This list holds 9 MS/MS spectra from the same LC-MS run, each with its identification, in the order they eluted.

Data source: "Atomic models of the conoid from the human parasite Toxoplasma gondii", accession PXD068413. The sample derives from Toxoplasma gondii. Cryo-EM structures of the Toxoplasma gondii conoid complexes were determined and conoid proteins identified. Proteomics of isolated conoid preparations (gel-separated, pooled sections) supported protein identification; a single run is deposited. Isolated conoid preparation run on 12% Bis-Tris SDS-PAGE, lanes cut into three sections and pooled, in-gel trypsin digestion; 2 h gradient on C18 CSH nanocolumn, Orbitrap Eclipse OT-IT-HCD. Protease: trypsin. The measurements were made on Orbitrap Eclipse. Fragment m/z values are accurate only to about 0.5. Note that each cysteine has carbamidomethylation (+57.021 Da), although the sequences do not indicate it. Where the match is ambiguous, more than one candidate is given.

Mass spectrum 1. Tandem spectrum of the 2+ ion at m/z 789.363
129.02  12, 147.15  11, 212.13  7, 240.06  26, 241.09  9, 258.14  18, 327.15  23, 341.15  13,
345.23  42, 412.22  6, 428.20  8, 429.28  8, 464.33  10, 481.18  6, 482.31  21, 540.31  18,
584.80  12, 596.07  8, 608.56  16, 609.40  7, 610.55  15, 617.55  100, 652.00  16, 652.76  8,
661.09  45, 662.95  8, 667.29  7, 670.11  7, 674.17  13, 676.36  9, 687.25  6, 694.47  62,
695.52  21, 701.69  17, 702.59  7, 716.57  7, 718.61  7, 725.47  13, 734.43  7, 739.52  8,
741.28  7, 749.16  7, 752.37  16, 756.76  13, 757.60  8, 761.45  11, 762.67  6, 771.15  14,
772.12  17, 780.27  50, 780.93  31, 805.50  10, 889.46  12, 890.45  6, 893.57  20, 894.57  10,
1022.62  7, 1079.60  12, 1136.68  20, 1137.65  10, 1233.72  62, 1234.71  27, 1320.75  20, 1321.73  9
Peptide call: EQSPGGEAQPDHPTK
Probability: 0.99
Cleavages seen: 8 of 14 | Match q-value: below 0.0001 | Protein match: Micronemal protein 1 (MIC1, O00834) | Protein positions: 288-302 | Neutral mass: 1576.711 Da | Order taken from the database: E1-Q2, A8-Q9, P10-T14
Fragment matches: 617.55 [y12²⁺ or b12²⁺], 694.47 [y6], 1233.72 [y12], 780.27 [precursor-H2O²⁺], 661.09 [y13²⁺], 345.23 [b3 or y3], 1234.71 [y12+i], 327.15 [b3-H2O], 482.31 [b5-NH3 or y4], 695.52 [y6+i], 1136.68 [y11], 893.57 [y8], 1320.75 [y13], 258.14 [b2], 540.31 [y10²⁺], 652.00 [y13-H2O²⁺], 608.56 [y12-H2O²⁺ or b12-H2O²⁺], 1079.60 [y10], 147.15 [y1], 1137.65 [y11+i], 464.33 [y4-H2O], 894.57 [y8+i], 805.50 [y7-NH3], 676.36 [y6-H2O], 1321.73 [y13+i], 739.52 [b8-NH3], 667.29 [b7-H2O], 1022.62 [y9], 481.18 [b5-H2O]

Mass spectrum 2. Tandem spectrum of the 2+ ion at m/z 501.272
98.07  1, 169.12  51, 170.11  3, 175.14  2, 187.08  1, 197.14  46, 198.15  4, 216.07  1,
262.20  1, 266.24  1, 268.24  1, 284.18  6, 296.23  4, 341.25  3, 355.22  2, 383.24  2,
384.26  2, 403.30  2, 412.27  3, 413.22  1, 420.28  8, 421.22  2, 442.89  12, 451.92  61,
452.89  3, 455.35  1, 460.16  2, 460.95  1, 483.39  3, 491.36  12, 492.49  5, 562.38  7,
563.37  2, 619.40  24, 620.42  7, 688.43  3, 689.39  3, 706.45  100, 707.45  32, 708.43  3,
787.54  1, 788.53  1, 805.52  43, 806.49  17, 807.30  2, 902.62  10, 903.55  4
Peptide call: VPVSGAAGTSR
Probability: 0.99
Cleavages seen: 9 of 10 | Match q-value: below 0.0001 | Protein match: Palmitoyltransferase (TGME49_278850, A0A125YWM0) | Protein positions: 70-80 | Neutral mass: 1000.529 Da | Order taken from the database: G8-T9
Fragment matches: 706.45 [y8], 451.92 [y10²⁺], 169.12 [a2], 197.14 [b2], 805.52 [y9], 707.45 [y8+i], 619.40 [y7], 806.49 [y9+i], 442.89 [y10-H2O²⁺], 491.36 [y5], 902.62 [y10], 420.28 [y4], 620.42 [y7+i], 562.38 [y6], 903.55 [y10+i], 296.23 [b3], 688.43 [y8-H2O], 412.27 [a5], 483.39 [a6], 383.24 [b4], 175.14 [y1], 563.37 [y6+i], 421.22 [y4+i], 262.20 [y2], 268.24 [a3]

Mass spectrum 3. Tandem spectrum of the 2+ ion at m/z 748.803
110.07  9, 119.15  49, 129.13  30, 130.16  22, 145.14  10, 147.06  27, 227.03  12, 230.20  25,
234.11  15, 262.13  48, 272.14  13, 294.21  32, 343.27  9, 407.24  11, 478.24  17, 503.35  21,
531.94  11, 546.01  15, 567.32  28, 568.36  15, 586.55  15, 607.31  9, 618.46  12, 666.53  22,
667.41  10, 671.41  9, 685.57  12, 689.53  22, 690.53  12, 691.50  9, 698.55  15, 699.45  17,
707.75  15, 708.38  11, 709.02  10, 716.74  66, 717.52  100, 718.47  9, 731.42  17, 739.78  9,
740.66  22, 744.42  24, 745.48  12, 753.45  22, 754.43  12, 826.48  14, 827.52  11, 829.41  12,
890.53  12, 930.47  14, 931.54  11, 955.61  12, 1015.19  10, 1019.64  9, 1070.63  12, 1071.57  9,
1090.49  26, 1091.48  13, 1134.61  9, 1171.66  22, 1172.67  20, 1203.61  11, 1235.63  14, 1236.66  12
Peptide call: TCTDEHWCIM(ox)K
Probability: 0.99
Cleavages seen: 10 of 10 | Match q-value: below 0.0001 | Neutral mass: 1495.591 Da | Order taken from the database: none
Fragment matches: 262.13 [b2], 294.21 [y2], 129.13 [y1-H2O], 567.32 [y4], 147.06 [y1], 1090.49 [b8], 744.42 [b6], 753.45 [y5], 478.24 [b4], 698.55 [y10²⁺], 234.11 [a2], 1235.63 [y9], 930.47 [b7], 1091.48 [b8+i], 745.48 [b6+i], 1236.66 [y9+i], 754.43 [y5+i], 890.53 [y6], 618.46 [y9²⁺], 1203.61 [b9], 407.24 [y3], 739.78 [precursor-H2O²⁺], 110.07 [imm(H)], 1134.61 [y8], 607.31 [b5], 1019.64 [y7]

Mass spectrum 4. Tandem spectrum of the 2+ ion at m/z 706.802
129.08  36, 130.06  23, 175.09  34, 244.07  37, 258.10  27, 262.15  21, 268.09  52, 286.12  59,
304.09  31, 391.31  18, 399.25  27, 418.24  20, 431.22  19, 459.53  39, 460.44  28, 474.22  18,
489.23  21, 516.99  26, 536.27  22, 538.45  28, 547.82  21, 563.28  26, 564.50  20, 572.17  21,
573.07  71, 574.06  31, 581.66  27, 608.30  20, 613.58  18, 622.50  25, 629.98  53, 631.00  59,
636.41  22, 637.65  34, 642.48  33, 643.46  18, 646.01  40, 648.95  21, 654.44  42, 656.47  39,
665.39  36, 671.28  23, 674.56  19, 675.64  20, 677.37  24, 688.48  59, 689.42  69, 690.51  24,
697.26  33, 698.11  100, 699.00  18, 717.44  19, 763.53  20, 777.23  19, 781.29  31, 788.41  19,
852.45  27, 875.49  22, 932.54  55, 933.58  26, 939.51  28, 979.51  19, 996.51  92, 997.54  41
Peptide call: (ac)-SSSLGSADTM(ox)ENR
Probability: 0.99
Cleavages seen: 8 of 12 | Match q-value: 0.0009 | Protein match: Uncharacterized protein (TGME49_309600, A0A125YR84) | Protein positions: 2-14 | Neutral mass: 1411.589 Da | Order taken from the database: D8-M10, E11-N12
Fragment matches: 698.11 [precursor-H2O²⁺], 996.51 [y9], 286.12 [b3-H2O], 997.54 [y9+i], 175.09 [y1], 642.48 [y12²⁺], 781.29 [y6], 304.09 [b3], 939.51 [y8], 852.45 [y7], 399.25 [b4-H2O], 418.24 [y3], 391.31 [y6²⁺], 474.22 [b5]

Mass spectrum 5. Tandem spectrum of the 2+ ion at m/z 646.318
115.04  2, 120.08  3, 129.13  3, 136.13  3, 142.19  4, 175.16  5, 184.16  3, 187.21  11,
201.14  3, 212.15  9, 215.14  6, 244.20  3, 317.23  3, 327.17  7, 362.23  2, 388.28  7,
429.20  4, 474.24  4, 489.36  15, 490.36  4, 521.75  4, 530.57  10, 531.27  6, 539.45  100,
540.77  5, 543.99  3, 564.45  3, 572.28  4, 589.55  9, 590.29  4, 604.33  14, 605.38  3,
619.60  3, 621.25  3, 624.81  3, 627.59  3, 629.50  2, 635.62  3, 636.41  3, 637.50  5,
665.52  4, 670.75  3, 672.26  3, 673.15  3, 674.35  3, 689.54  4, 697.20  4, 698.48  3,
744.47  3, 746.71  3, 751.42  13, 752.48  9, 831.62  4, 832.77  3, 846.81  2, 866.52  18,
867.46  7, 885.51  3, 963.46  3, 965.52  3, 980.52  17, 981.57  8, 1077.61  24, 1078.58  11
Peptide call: LTPNDFDTAAAR
Probability: 0.99
Cleavages seen: 9 of 11 | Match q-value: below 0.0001 | Protein match: Adaptin c-terminal domain-containing protein (TGME49_272600, S8F1V8) | Protein positions: 858-869 | Neutral mass: 1290.621 Da | Order taken from the database: L1-T2
Fragment matches: 539.45 [y10²⁺], 1077.61 [y10], 866.52 [y8], 980.52 [y9], 489.36 [y5], 604.33 [y6], 751.42 [y7], 1078.58 [y10+i], 187.21 [a2], 530.57 [y10-H2O²⁺], 981.57 [y9+i], 388.28 [y4], 867.46 [y8+i], 215.14 [b2], 175.16 [y1], 490.36 [y5+i], 317.23 [y3], 120.08 [imm(F)], 605.38 [y6+i], 963.46 [y9-NH3]

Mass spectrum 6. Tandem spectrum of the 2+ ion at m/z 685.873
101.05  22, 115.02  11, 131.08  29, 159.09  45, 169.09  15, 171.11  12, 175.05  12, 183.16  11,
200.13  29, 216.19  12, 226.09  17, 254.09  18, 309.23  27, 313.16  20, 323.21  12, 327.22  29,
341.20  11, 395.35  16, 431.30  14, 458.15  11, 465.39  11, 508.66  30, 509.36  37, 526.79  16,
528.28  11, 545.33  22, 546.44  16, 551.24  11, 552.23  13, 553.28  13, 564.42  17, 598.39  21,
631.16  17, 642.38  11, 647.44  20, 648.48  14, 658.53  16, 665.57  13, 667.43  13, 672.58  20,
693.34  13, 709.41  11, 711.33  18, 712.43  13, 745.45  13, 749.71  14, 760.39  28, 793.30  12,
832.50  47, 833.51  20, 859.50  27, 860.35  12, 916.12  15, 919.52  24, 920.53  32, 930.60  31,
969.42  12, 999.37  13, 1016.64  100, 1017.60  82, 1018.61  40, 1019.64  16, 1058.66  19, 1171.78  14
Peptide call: AQLQAVLSEANAR
Probability: 0.90
Cleavages seen: 8 of 12 | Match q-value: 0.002 | Protein match: Uncharacterized protein (TGME49_265840, S8G7H9) | Protein positions: 660-672 | Neutral mass: 1369.731 Da | Order taken from the database: A1-Q2, S8-E9, A10-A12
Fragment matches: 930.60 [y9], 200.13 [b2], 760.39 [y7], 859.50 [y8], 647.44 [y6], 313.16 [b3], 1058.66 [y10], 431.30 [y4], 1171.78 [y11], 175.05 [y1], 860.35 [y8+i], 183.16 [b2-NH3]

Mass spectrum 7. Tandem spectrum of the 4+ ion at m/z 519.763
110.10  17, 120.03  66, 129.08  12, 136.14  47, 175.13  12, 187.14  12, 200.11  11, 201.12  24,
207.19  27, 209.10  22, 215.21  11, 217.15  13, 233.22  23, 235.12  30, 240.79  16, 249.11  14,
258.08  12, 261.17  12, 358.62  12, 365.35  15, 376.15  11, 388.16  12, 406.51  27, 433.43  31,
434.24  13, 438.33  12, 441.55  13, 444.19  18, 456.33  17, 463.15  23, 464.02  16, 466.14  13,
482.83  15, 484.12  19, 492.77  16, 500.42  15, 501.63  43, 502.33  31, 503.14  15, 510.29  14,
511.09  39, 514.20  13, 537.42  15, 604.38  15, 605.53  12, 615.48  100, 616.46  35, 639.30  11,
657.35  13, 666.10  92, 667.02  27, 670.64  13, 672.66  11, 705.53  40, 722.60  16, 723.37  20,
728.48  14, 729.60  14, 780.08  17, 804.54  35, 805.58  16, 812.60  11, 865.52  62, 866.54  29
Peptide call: QEFLDLTGVAHPEQHAQR
Probability: 0.99
Cleavages seen: 10 of 17 | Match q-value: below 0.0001 | Protein match: Uncharacterized protein (TGME49_217510, S8G8Y2) | Protein positions: 205-222 | Neutral mass: 2075.023 Da | Order taken from the database: Q1-E2, F3-L4, G8-V9, A10-H11, P12-E13, H15-Q17
Fragment matches: 615.48 [y11²⁺], 666.10 [y12²⁺], 120.03 [imm(F)], 865.52 [y7], 511.09 [y4], 433.43 [y7²⁺], 502.33 [b9²⁺], 866.54 [y7+i], 110.10 [imm(H)], 780.08 [y14²⁺], 722.60 [y13²⁺], 537.42 [y9²⁺], 388.16 [b3-NH3], 258.08 [b2], 175.13 [y1], 639.30 [y5]

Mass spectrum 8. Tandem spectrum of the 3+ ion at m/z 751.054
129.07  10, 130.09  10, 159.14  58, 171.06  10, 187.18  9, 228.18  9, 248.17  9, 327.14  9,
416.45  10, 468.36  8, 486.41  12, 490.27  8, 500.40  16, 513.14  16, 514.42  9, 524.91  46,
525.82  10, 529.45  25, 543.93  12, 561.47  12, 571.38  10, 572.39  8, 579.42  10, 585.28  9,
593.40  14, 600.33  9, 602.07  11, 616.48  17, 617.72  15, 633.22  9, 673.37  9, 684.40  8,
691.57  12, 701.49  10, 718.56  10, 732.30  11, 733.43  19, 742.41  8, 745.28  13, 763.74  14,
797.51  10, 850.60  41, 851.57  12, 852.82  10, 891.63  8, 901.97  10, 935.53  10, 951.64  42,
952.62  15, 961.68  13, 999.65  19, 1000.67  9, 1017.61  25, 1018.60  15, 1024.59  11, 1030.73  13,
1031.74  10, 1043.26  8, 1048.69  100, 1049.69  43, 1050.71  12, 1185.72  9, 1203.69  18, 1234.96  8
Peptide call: VKM(ox)QTSPAGTWPTSFSPALTK
Probability: 0.99
Cleavages seen: 8 of 20 | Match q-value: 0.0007 | Protein match: Phosphate carrier, putative (TGME49_278990, A0A125YTR3) | Protein positions: 309-329 | Neutral mass: 2250.140 Da | Order taken from the database: V1-S6, P7-T10, S14-F15, P17-L19, T20-K21
Fragment matches: 1048.69 [y10], 159.14 [imm(W)], 524.91 [y10²⁺], 1049.69 [y10+i], 951.64 [y9], 850.60 [y8], 529.45 [y5], 1017.61 [b10], 999.65 [b10-H2O], 1203.69 [b11], 616.48 [y6], 500.40 [b10-H2O²⁺], 1018.60 [b10+i], 952.62 [y9+i], 593.40 [b11-H2O²⁺], 851.57 [y8+i], 691.57 [b6], 701.49 [b13²⁺], 1185.72 [b11-H2O], 1000.67 [b10-H2O+i], 248.17 [y2]

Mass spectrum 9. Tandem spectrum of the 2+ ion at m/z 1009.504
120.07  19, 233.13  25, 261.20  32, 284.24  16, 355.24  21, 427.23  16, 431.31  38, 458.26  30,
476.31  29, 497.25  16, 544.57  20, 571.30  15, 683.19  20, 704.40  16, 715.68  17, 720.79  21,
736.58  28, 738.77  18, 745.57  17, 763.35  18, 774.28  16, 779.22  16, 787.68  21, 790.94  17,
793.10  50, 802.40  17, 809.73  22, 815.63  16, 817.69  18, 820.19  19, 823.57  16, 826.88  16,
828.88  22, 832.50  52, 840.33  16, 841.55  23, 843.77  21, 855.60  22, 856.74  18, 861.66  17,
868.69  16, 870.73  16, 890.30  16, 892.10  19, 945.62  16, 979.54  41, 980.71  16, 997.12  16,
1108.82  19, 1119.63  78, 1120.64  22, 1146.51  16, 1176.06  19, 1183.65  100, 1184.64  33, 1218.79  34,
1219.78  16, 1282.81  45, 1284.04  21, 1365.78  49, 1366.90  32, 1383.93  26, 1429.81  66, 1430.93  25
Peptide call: IFAGSIFVGM(ox)FCQLQQR
Probability: 0.99
Cleavages seen: 9 of 16 | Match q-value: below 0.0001 | Protein match: Myosin H (TGME49_243250, A0A125YQD4) | Protein positions: 818-834 | Neutral mass: 2016.993 Da | Order taken from the database: I1-F2, A3-G4, G9-M10, C12-L14, Q15-R17
Fragment matches: 1183.65 [y9], 1429.81 [y11], 832.50 [y6], 1282.81 [y10], 979.54 [y7], 431.31 [y3], 1184.64 [y9+i], 261.20 [b2], 458.26 [b5-H2O], 476.31 [b5], 736.58 [b7], 1430.93 [y11+i], 233.13 [a2], 120.07 [imm(F)], 715.68 [y11²⁺], 980.71 [y7+i], 815.63 [y13²⁺]